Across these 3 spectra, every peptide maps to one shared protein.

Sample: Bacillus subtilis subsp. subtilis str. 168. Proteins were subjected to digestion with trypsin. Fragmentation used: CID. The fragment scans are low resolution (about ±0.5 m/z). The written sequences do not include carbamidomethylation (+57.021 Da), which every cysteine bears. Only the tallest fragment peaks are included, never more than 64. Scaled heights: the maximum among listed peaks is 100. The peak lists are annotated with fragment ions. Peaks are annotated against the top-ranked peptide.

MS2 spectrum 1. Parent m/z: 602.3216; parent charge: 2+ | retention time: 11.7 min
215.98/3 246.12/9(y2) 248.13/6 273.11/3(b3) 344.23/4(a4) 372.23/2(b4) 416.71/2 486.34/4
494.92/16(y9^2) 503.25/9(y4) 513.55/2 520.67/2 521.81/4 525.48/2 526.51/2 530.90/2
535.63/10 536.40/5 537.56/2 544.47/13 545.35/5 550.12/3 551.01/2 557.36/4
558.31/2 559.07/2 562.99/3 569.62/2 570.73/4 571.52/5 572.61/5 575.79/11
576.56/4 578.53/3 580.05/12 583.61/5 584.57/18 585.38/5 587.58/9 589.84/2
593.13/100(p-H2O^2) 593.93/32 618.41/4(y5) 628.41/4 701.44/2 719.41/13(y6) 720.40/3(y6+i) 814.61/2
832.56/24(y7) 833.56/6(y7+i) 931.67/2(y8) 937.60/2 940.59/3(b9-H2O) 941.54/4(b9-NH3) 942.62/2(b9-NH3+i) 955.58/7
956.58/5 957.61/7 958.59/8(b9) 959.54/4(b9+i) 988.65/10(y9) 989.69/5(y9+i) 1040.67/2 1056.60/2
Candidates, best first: {"SQGVLTDKEAR": "99%"}

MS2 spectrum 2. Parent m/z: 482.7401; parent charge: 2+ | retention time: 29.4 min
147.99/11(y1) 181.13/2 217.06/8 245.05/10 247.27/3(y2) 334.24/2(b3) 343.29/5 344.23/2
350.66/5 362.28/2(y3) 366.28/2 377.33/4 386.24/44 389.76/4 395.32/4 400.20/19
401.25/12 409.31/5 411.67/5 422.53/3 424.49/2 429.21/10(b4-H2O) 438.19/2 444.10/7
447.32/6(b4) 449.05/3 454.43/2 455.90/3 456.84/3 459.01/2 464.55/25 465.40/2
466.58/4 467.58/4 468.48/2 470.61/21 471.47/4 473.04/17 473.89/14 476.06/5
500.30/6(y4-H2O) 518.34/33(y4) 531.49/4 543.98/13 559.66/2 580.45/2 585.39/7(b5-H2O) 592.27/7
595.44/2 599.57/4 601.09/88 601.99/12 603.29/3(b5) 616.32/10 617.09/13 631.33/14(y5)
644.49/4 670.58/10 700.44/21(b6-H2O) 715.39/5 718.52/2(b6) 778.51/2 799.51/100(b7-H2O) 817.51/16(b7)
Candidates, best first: {"EGFIRDVE": "99%"}

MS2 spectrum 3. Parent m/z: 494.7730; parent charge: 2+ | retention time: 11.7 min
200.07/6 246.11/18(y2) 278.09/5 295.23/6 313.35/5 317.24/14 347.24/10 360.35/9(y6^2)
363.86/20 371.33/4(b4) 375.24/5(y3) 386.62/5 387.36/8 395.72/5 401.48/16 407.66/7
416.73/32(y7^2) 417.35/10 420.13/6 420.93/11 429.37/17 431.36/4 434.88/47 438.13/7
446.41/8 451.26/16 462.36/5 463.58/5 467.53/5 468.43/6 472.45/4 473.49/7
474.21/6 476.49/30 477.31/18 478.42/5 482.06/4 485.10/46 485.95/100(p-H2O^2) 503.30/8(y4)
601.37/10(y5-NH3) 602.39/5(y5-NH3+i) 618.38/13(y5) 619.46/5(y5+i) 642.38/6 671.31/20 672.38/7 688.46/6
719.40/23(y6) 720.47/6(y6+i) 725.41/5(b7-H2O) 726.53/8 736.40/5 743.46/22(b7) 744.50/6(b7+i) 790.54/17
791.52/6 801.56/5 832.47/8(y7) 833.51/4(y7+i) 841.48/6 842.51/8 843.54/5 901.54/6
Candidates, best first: {"GVLTDKEAR": "99%"}

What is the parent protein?
Small ribosomal subunit protein uS8 (rpsH, P12879).

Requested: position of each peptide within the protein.
EGFIRDVE (43-50), SQGVLTDKEAR (109-119), GVLTDKEAR (111-119).

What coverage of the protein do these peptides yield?
They cover 14% of the protein, 19 of its 132 residues.